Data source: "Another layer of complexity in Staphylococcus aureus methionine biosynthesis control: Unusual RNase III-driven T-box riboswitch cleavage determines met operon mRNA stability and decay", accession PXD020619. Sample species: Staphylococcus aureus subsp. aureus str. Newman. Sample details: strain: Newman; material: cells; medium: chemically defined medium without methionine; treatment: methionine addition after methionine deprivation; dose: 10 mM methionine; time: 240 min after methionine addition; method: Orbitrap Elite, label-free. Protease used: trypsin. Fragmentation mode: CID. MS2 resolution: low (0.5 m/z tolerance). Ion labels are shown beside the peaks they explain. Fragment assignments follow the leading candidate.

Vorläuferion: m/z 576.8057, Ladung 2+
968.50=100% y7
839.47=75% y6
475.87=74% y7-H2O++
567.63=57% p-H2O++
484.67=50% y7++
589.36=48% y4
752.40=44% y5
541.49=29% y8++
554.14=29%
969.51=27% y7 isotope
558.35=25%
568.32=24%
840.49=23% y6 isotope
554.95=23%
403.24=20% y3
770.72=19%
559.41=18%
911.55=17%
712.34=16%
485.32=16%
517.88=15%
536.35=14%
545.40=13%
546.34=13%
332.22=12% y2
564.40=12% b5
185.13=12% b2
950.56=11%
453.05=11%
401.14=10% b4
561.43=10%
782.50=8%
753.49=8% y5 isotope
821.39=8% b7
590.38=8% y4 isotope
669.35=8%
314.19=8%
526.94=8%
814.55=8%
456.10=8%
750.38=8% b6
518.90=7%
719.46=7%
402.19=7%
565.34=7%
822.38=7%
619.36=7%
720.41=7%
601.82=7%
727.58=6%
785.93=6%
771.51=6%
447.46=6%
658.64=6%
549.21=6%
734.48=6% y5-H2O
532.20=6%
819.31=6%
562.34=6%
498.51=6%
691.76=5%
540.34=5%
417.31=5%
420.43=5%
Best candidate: AIESYWAK(cam)K (confidence 0.70)